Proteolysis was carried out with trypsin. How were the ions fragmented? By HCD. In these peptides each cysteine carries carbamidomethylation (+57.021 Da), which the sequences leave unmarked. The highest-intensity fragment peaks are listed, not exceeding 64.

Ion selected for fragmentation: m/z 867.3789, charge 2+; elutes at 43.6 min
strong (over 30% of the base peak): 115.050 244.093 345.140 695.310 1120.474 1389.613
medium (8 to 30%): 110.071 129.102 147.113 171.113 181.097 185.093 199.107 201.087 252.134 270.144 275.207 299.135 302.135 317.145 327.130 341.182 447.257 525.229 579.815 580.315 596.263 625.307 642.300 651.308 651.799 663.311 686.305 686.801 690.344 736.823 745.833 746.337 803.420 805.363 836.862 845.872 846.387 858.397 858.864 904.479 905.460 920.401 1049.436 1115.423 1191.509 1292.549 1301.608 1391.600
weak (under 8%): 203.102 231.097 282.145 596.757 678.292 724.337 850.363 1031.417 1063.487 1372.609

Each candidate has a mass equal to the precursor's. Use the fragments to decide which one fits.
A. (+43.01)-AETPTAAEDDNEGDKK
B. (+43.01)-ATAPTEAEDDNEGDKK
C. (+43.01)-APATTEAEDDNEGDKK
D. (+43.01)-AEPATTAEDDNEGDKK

(+43.01)-AETPTAAEDDNEGDKK, option A. Matching the b and y ions to the spectrum gives 18 for A, 10 for B, 10 for C and 12 for D.

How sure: 0.99
Peak annotations:
  115.05 b1
  129.10 y1-18
  147.11 y1
  171.11 internal TP-28
  181.10 internal TP-18
  199.11 internal TP
  201.09 internal AE
  203.10 internal ET-28
  231.10 internal ET
  244.09 b2
  252.13 internal PTA-18
  270.14 internal PTA
  275.21 y2
  317.15 a3
  327.13 b3-18
  341.18 internal PTAA
  345.14 b3
  447.26 y4
  525.23 y9^2
  596.26 y11^2
  686.31 y13-18^2
  686.80 y13-17^2
  690.34 y6
  695.31 y13^2
  736.82 y14-18^2
  745.83 y14^2
  746.34 y14^2 13C
  805.36 y7
  858.86 parent-17^2
  920.40 y8
  1031.42 y9-18
  1049.44 y9
  1120.47 y10
  1191.51 y11
  1292.55 y12
  1389.61 y13